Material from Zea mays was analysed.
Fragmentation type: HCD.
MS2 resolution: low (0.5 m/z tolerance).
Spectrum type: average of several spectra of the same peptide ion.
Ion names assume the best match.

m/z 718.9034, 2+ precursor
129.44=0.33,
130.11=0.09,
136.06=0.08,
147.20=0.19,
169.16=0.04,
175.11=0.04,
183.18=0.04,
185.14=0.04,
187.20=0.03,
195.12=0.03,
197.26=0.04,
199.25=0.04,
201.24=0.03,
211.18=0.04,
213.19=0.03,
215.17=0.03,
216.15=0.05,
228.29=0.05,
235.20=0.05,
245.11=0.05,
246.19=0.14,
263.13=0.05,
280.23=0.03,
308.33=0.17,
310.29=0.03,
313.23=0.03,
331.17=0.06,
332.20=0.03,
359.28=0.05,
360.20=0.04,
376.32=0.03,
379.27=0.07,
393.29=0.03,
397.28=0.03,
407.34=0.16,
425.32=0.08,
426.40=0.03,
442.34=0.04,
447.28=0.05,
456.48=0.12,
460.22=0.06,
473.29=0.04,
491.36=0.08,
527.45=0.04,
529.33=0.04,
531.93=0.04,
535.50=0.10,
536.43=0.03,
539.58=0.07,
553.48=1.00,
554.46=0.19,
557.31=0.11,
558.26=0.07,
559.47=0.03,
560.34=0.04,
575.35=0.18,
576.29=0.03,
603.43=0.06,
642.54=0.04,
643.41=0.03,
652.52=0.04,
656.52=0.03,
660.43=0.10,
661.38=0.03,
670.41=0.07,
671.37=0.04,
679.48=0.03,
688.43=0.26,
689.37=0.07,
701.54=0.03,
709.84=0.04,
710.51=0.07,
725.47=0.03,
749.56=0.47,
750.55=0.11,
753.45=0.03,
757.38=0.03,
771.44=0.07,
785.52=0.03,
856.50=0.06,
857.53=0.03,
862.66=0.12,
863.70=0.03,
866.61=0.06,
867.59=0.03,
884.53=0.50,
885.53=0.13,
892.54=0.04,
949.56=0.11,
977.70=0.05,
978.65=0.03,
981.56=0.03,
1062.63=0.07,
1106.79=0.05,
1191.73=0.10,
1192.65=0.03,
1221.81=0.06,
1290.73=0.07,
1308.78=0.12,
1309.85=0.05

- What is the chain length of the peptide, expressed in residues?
  Residues: 13.

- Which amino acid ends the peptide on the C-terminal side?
  K = lysine.

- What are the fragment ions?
  y1 +K at 147.20, y2 +V at 246.19, y3 +L at 359.28, y4 +P at 456.48, y5 +P at 553.48, y6 +V at 652.52, y7 +P at 749.56, y8 +I at 862.66, y9 +D at 977.70, y10 +E at 1106.79, y11 +D at 1221.81, y12 +S at 1308.78, b2 +KS at 216.15, b3 +D at 331.17, b4 +E at 460.22, b5 +D at 575.35, b6 +I at 688.43, b7 +P at 785.52, b8 +V at 884.53, b9 +P at 981.56, b9++ at 491.36, b11 +PL at 1191.73, y1-NH3 at 130.11, y2-H2O at 228.29, y5-H2O at 535.50, b2-NH3 at 199.25, b3-H2O at 313.23, b4-H2O at 442.34, b5-H2O at 557.31, b6-H2O at 670.41, a6 at 660.43, a8 at 856.50, y5 isotope at 554.46, b5 isotope at 576.29, b6 isotope at 689.37, y7 isotope at 750.55, y8 isotope at 863.70, b8 isotope at 885.53, y9 isotope at 978.65, b11 isotope at 1192.65, y12 isotope at 1309.85

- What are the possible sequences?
  KSDEDIPVPPLVK (almost certain)

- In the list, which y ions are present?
  y1, y2, y3, y4, y5, y6, y7, y8, y9, y10, y11 and y12.

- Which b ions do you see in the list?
  b2, b3, b4, b5, b6, b7, b8, b9 and b11.

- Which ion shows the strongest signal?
  The annotation at m/z 553.48 is y5, which stands for the last 5 residues (PPLVK), charge 1+.

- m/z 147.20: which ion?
  That's y1 at m/z 147.20, in other words the last residue (K), charge 1+.